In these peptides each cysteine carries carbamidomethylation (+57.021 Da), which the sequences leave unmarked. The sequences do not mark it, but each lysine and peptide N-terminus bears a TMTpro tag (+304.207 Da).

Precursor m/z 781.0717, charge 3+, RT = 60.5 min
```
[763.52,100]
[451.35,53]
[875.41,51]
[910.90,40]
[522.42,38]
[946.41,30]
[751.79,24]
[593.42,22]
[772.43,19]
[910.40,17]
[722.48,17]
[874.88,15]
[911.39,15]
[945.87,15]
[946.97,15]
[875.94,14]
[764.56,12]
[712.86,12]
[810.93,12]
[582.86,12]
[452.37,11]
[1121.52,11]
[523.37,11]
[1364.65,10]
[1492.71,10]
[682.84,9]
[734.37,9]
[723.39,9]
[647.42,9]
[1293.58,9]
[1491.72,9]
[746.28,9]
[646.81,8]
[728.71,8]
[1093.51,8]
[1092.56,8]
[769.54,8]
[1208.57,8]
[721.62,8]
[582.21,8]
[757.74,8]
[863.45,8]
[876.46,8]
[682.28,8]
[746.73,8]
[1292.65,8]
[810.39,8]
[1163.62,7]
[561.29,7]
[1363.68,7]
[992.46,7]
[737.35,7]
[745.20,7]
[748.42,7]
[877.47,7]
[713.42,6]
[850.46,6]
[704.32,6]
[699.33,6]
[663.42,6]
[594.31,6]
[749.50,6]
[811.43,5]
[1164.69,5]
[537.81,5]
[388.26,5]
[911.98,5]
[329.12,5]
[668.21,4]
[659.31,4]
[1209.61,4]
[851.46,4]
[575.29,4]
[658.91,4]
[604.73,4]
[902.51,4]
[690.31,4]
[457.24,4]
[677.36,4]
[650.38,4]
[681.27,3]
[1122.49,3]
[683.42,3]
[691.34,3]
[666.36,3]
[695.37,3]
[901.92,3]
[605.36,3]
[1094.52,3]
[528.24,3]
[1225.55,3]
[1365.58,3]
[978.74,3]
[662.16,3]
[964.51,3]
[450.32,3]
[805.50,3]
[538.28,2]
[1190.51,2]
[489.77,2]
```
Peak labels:
y1 +K: 451.35
y2 +A: 522.42
y3 +A: 593.42
y4 +E: 722.48
y5 +Q: 850.46
b4: 805.50
b7 +ASE: 1092.56
b8 +A: 1163.62
b9 +E: 1292.65
b9^2: 646.81
b10 +A: 1363.68
b11 +Q: 1491.72
b11^2: 746.28
b13^2 +QE: 874.88
b14^2 +A: 910.90
b15^2 +A: 946.41
y1 isotope: 452.37
y2 isotope: 523.37
y3 isotope: 594.31
y4 isotope: 723.39
y5 isotope: 851.46
b8 isotope: 1164.69
b11 isotope: 1492.71
Best match: ELEEASEAEAQQEAAK, probability 0.99
PTMs: only the fixed ones | Monoisotopic mass: 2340.1942 Da | Error: -0.4 ppm | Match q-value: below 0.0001 | Organism: Streptomyces formicae | Precursor neutral mass: 2340.193 Da | Order not fixed by the main ion series: E1-E4, A5-E7

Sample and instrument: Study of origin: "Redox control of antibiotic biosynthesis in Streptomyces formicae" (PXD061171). The biological source of the sample is Streptomyces formicae. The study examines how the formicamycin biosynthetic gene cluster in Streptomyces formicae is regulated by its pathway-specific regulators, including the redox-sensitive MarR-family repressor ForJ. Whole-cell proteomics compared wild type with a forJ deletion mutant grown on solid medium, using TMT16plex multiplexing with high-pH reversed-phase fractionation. Recorded for this sample: material: whole-cell biomass; medium: SFM agar; time: 5 days growth. The protease used was trypsin. Instrument used: Orbitrap Eclipse. Fragmentation used: CID. Expect fragment mass errors of up to 0.5 m/z.